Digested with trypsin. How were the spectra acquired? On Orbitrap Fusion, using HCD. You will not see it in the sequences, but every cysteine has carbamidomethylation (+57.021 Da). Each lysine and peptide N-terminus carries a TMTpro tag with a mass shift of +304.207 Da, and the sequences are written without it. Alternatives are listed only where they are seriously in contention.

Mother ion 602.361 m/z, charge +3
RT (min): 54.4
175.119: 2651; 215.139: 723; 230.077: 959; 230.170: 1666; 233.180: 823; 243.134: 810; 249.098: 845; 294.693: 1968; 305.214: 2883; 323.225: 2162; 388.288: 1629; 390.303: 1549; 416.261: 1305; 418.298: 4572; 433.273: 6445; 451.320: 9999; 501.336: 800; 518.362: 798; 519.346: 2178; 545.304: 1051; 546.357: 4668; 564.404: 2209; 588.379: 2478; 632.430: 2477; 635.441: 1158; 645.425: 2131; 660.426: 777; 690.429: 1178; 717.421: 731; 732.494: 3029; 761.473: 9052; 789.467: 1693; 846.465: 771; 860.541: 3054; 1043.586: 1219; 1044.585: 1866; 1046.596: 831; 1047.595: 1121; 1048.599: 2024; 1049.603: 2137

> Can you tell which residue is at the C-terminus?
Residue: lysine (K).

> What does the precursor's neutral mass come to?
Mass (neutral) 1804.061 Da, computed as (m/z − 1.00728) × 3.

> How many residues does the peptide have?
It has 10 residues.

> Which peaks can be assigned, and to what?
451.320 -> y1 +K | 588.379 -> y2 +H | 294.693 -> y2++ | 717.421 -> y3 +E | 846.465 -> y4 +E | 418.298 -> b1 +I | 519.346 -> b2 +T | 632.430 -> b3 +L | 761.473 -> b4 +E | 860.541 -> b5 +V | 501.336 -> b2-H2O | 390.303 -> a1 | 215.139 -> int TL | 243.134 -> int LE | 305.214 -> cleaved tag

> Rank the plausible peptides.
ITLEVVEEHK
Posterior probability: 99%

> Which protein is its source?
Sema domain, immunoglobulin domain (Ig), short basic domain, secreted, (Semaphorin) 3E (Predicted) (Sema3e, A6K5F8), residues 668 to 677.

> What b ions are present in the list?
b1, b2, b3, b4 and b5.

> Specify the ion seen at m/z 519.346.
The peak at m/z 519.346 is b2: the first 2 residues (IT), charge 1+.

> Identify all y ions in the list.
y1, y2, y3 and y4.